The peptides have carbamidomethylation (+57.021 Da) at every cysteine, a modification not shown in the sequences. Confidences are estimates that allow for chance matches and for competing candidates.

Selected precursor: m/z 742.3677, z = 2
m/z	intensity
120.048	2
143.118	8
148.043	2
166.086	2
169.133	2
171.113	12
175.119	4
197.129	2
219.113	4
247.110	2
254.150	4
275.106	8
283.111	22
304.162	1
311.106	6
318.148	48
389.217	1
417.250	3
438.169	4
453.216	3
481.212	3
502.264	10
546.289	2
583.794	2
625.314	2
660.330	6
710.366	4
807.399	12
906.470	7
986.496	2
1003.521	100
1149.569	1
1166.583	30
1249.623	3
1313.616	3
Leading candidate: AVM[Oxidation]YPVFNELER (almost certain, 99%)
Error: +2.1 ppm
Explained intensity: 92%
Backbone bonds with an ion: 10 of 11
Precursor neutral mass: 1482.721 Da
Ions assigned: y8 (1003.521) | b3 (318.148) | y9 (1166.583) | internal M[Oxidation]Y-28 (283.111) | y6 (807.399) | b2 (171.113) | y8^2 (502.264) | a2 (143.118) | y7 (906.470) | internal M[Oxidation]Y (311.106) | y5 (660.330) | y1 (175.119) | b3-64 (254.150) | precursor-64^2 (710.366) | y10 (1313.616) | a4 (453.216) | b4 (481.212) | y3 (417.250) | y10-64 (1249.623) | y8-17 (986.496) | y9^2 (583.794) | internal VM[Oxidation] (247.110) | internal PV-28 (169.133) | y4 (546.289) | internal PV (197.129) | y2 (304.162)

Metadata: The specimen is from Homo sapiens. Dissociation method: HCD.